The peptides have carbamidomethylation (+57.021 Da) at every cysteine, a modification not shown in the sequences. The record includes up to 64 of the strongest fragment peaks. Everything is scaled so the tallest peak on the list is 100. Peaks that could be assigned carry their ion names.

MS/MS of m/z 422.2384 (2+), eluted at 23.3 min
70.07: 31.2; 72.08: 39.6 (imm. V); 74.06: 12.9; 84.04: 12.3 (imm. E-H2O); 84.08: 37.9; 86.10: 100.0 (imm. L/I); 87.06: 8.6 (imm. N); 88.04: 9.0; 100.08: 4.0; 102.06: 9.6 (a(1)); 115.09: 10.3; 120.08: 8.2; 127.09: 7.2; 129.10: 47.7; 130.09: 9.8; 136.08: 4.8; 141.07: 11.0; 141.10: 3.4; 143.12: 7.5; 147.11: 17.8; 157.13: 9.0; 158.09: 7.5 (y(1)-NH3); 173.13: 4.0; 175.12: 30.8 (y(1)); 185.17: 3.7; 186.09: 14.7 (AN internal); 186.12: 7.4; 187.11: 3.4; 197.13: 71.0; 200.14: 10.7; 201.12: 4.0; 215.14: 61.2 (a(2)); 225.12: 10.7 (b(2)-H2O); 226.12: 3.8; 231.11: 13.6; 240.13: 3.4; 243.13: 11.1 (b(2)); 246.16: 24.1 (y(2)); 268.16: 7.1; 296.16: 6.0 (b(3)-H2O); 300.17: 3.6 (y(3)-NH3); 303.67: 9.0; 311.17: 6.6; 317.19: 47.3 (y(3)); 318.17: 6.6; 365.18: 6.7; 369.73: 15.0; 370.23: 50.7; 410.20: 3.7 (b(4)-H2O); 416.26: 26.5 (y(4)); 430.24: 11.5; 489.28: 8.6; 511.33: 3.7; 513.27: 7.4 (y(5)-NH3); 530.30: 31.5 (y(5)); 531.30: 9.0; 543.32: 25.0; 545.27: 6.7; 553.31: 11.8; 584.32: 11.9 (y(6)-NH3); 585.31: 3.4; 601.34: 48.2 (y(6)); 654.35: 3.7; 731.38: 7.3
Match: ELANVAAR [0.99]
Calculated mass: 842.4610 Da
Matched intensity: 48%
Cleavages seen: 6 of 7
Observed mass: 842.462 Da
Residues whose order the peaks leave open: E1-L2

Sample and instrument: The specimen is from Burkholderia sp. H5.7(2011). The sample: strain: SRS-46; genome: SAMN08567954; material: cells; treatment: uranyl nitrate; dose: 1000 µM uranium; time: 1 day; medium: 4 M medium with 0.04% yeast extract. The enzyme used for digestion was trypsin. Instrument for these spectra: Q Exactive.